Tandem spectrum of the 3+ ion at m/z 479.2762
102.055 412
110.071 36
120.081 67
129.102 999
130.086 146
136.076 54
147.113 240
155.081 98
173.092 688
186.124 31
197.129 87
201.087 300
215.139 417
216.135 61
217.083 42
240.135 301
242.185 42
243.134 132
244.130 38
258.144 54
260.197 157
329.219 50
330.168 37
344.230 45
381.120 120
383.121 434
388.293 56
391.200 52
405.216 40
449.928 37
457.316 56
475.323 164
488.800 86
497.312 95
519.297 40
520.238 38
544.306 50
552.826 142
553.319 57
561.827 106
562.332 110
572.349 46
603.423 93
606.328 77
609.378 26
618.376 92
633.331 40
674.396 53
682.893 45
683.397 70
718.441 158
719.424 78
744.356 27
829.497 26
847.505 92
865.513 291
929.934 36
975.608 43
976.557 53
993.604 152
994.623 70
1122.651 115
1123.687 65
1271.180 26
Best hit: AEIEKFDKSKLK
Confidence: confident, 99%
Molecular formula: C65H110N16O20 | Monoisotopic mass: 1434.8082 Da | Precursor error: -1.0 ppm | Intensity explained: 79% | Bond coverage: 11 of 11 | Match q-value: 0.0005 | Neutral mass: 1434.807 Da | Residues whose order the peaks leave open: none
Fragment ions:
102.055,E immonium
120.081,F immonium
129.102,y1-H2O
130.086,y1-NH3
147.113,y1
173.092,a2
201.087,b2
215.139,EI-CO internal
216.135,KS internal
240.135,EK-H2O internal
242.185,y2-H2O
243.134,EI internal
244.130,DK internal
258.144,EK internal
260.197,y2
329.219,SKL internal
344.230,KSK internal
388.293,y3
391.200,KFD internal
405.216,EKF internal
457.316,y4-H2O
475.323,y4
488.800,y8-NH3++
497.312,y8++
520.238,EKFD internal
552.826,y9-H2O++
553.319,y9-NH3++
561.827,y9++
562.332,y9++ 13C
603.423,y5
618.376,y10++
682.893,y11++
683.397,y11++ 13C
718.441,y6
847.505,y7-H2O
865.513,y7
975.608,y8-H2O
993.604,y8
1122.651,y9

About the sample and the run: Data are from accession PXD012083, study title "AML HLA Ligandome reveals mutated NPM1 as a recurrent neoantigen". Source organism: Homo sapiens. Sample conditions: material: peripheral blood mononuclear cells; clinical group: acute myeloid leukemia; extract: HLA-bound peptides (immunoprecipitation). Enzyme field: none; sample not digested. Ion dissociation was performed by HCD.